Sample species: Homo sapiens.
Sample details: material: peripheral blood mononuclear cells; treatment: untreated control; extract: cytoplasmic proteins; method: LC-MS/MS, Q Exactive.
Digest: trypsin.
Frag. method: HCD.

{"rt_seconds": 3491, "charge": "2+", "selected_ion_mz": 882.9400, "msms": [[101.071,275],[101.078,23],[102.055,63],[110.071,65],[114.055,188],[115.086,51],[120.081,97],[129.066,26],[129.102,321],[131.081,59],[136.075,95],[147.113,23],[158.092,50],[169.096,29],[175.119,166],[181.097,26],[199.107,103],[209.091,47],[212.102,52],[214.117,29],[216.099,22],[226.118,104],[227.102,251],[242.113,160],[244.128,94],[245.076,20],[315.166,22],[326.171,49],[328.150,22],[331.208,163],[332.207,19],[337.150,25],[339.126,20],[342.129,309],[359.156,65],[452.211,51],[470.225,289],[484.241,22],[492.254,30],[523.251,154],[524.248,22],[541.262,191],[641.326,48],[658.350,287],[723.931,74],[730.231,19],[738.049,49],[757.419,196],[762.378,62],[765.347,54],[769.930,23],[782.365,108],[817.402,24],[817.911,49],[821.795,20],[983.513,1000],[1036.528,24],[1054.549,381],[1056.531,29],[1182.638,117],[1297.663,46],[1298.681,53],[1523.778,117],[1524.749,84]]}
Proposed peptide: (ac)-AQPEDKAPEVPTEGVR
ID confidence: 0.99
Alternatives: none in contention
Modified residues: acetylation on the N-terminus; Elemental formula: C75H121N21O28; Monoisotopic mass: 1763.8690 Da; Precursor mass error: -2.0 ppm; Share of listed intensity explained: 77%; Cleavages seen: 10 of 15; Source protein: Ras and Rab interactor-like protein (RINL, Q6ZS11); Species: Homo sapiens
What each peak is:
mz,ion
101.071,imm Q
102.055,imm E
114.055,b1
158.092,y1-NH3
169.096,internal AP
175.119,y1
181.097,internal PT-H2O
199.107,internal PT
209.091,internal PE-H2O
214.117,a2
226.118,internal QP
227.102,internal PE
242.113,b2
244.128,internal DK
245.076,internal ED
315.166,internal DKA
326.171,internal PEV
328.150,internal PTE
331.208,y3
342.129,internal PED
470.225,internal PEDK
484.241,internal PTEGV
492.254,y9++
541.262,internal PEDKA
641.326,y6-NH3
658.350,y6
757.419,y7
762.378,y14++
765.347,b7-NH3
782.365,b7
817.402,y15-H2O++
817.911,y15-NH3++
983.513,y9
1054.549,y10
1182.638,y11
1297.663,y12
1523.778,y14